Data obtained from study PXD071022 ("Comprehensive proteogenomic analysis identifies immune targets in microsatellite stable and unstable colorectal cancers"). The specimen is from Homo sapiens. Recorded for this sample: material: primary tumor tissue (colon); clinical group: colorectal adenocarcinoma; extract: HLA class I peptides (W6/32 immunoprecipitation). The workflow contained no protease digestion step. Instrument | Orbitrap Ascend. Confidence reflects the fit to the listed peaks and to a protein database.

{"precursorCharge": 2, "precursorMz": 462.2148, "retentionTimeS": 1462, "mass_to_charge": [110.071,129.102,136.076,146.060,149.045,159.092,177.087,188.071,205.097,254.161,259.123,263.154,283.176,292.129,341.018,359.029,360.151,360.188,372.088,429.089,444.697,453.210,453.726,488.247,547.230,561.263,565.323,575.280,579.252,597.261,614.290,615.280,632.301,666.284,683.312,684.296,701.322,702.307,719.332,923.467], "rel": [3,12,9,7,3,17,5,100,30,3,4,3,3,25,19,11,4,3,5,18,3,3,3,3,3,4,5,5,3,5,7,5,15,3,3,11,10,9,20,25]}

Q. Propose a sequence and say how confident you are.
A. GSKSSNASW
Confidence in the match: high

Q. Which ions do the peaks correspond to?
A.
immonium W: 159.092
y1: 205.097
y2: 292.129
internal-SSNA: 360.151
b4: 360.188
precursor-H2O 2+: 453.210
b6: 561.263
b7-H2O: 614.290
b7-NH3: 615.280
b7: 632.301
b8-H2O: 701.322
b8-NH3: 702.307
b8: 719.332

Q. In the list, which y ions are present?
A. y1 and y2.